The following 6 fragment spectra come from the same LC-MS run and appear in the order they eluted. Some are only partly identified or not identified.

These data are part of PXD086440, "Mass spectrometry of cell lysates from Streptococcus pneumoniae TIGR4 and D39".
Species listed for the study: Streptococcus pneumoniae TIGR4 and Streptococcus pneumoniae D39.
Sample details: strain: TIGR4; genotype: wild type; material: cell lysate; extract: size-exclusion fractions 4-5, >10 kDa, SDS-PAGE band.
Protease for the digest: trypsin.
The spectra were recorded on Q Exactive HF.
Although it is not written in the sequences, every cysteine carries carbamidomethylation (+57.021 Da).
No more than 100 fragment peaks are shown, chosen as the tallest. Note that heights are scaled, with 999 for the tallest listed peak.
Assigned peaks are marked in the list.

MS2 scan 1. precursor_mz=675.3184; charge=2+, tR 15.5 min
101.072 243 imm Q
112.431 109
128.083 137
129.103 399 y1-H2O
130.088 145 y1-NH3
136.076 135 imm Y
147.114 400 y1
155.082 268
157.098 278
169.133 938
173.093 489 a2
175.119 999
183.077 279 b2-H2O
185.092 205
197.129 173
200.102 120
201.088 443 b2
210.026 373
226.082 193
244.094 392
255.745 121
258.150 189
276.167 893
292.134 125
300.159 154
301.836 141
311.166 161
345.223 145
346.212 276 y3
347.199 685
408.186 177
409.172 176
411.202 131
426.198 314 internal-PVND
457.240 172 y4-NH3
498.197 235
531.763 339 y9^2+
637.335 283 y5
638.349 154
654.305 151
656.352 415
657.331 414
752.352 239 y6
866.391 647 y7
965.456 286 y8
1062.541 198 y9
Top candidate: EASPVNDYQAQK
Match probability: 0.99
Species: Streptococcus pneumoniae

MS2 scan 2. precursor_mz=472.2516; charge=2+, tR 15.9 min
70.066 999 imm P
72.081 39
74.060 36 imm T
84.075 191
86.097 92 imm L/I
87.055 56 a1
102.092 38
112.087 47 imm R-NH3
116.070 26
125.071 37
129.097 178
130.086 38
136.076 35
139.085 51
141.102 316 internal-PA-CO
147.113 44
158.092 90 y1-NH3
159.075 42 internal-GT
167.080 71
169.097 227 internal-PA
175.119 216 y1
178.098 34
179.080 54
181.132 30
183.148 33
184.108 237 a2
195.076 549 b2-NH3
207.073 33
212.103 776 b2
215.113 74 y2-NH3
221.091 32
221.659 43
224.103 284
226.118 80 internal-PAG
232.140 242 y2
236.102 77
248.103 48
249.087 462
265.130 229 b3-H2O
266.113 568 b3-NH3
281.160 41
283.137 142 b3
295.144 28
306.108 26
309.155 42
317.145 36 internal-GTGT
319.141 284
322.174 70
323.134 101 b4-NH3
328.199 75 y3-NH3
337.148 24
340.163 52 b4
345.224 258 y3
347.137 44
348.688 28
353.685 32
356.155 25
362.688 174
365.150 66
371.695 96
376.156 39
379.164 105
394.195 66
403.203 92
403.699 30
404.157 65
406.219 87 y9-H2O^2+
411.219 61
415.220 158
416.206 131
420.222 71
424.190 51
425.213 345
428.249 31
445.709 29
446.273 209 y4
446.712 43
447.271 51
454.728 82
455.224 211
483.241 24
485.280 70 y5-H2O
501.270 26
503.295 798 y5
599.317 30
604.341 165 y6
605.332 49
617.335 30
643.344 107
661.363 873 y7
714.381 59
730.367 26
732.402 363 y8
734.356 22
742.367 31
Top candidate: NPAGTGTIGR
Match probability: 0.99
Species: Streptococcus pneumoniae

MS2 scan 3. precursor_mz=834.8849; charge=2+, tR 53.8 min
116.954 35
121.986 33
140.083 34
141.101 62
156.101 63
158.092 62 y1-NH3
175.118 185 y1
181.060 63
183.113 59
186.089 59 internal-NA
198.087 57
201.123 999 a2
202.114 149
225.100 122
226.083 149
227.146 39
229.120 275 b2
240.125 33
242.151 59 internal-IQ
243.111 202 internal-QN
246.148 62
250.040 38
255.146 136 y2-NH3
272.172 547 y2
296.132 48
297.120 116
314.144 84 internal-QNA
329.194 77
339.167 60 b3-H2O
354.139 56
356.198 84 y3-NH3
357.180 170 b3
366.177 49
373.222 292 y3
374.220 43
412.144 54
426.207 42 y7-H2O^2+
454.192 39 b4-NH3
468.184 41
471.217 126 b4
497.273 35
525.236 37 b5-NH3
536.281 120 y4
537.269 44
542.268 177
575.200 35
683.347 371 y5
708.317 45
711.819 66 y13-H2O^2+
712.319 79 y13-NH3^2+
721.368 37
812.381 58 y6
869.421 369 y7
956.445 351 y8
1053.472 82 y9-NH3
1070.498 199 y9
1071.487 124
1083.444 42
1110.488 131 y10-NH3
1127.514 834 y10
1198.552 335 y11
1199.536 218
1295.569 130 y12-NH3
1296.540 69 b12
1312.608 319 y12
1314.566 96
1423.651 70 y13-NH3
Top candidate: DIQNAGNSGEFYTPR
Match probability: 0.99
Species: Streptococcus pneumoniae

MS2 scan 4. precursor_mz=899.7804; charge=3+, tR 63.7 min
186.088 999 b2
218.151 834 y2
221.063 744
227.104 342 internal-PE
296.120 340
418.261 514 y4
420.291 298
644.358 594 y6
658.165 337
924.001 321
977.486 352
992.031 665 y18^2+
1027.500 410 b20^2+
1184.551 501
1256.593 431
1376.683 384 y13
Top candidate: NASGAQDAHEAIRPSSVFNTPESIAK
Match probability: 0.60
Lower-ranked matches: anything else, 0.40

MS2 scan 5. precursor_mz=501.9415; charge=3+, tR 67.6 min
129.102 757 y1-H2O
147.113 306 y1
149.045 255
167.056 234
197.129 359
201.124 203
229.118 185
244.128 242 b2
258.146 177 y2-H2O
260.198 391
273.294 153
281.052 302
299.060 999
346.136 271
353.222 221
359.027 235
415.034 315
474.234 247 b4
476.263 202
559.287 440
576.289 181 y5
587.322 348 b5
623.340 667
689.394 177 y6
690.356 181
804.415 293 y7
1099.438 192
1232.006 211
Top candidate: KDVMLLDLQATEK
Match probability: 0.99
Species: Streptococcus pneumoniae

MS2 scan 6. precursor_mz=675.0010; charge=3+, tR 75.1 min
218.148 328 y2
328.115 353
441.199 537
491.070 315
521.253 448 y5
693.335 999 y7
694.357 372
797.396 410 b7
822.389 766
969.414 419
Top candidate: VEKPDDLVSAFETASSEAK
Match probability: 0.90
Species: Streptococcus pneumoniae